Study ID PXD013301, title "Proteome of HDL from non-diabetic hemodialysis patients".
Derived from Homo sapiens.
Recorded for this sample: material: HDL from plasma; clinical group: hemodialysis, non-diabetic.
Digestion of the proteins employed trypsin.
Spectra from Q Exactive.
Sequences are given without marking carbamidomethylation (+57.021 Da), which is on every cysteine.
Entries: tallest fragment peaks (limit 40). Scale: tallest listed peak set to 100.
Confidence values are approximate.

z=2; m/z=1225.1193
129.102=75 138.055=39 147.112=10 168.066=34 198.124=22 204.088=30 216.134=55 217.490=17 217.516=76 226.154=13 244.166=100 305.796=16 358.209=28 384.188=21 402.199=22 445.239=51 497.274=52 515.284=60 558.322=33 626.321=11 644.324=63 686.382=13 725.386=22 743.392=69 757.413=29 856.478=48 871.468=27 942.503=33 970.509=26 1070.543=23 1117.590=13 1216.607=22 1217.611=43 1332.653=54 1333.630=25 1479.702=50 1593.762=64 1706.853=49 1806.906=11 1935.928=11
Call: GESKLEVLNFDFQANAQLSNPK - 99%
Modified residues: none; Calculated monoisotopic mass: 2448.2285 Da; Cleavages seen: 18 of 21; Protein match: Apolipoprotein B-100 (APOB, P04114); Location: 2797-2818; Organism: Homo sapiens; Order taken from the database: G1-K4
Peak labels: {"y1": 147.112, "y2": 244.166, "y3": 358.209, "y4": 445.239, "y5": 558.322, "y6": 686.382, "y7": 757.413, "y8": 871.468, "y9": 942.503, "y10": 1070.543, "y11": 1217.611, "y12": 1332.653, "y13": 1479.702, "y14": 1593.762, "y15": 1706.853, "b4": 402.199, "b5": 515.284, "b6": 644.324, "b7": 743.392, "b8": 856.478, "b9": 970.509, "b10": 1117.590, "y1-H2O": 129.102, "y2-H2O": 226.154, "b4-H2O": 384.188, "b5-H2O": 497.274, "b6-H2O": 626.321, "b7-H2O": 725.386, "p-NH3++": 1216.607, "internal SK-H2O": 198.124, "internal SK": 216.134}